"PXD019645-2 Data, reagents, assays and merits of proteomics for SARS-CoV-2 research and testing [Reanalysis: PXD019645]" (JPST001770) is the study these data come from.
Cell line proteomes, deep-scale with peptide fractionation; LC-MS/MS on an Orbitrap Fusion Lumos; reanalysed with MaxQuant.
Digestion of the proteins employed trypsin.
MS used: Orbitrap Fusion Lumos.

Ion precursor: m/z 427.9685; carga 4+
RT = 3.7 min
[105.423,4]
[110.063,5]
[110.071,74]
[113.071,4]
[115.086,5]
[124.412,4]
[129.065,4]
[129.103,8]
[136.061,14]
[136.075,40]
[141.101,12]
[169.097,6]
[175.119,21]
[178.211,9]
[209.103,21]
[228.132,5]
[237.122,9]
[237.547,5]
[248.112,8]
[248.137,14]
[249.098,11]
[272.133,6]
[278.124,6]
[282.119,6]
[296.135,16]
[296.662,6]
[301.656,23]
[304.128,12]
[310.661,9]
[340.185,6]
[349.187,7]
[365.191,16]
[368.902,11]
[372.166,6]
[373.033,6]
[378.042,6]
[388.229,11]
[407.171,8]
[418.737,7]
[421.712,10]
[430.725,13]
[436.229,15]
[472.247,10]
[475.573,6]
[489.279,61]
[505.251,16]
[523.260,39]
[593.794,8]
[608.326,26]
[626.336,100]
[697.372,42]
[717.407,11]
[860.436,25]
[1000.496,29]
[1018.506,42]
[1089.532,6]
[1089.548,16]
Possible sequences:
1. VQHASPAGTYAHTVNR	99%
Modified residues: none; Formula: C73H113N25O23; Calculated monoisotopic mass: 1707.8441 Da; Precursor mass error: +0.5 ppm; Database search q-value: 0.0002; Precursor neutral mass: 1707.845 Da; Order not shown by the fragments: V1-Q2, G8-T9, V14-N15
Ion assignments:
mz,ion
110.07,imm H
129.07,int AG
136.08,imm Y
141.10,int PA-CO
169.10,int PA
175.12,y1
209.10,int HA
228.13,b2
272.13,y2-NH3
278.12,int HAS-H2O
296.14,int HAS
301.66,b6-H2O++
310.66,b6++
340.19,y6-H2O++
349.19,y6++
365.19,b3
372.17,int YAH
388.23,y3
421.71,y7-H2O++
430.73,y7++
436.23,b4
472.25,y4-NH3
489.28,y4
505.25,b5-H2O
523.26,b5
593.79,y11++
608.33,y5-H2O
626.34,y5
697.37,y6
860.44,y7
1000.50,y9-H2O
1018.51,y9
1089.55,y10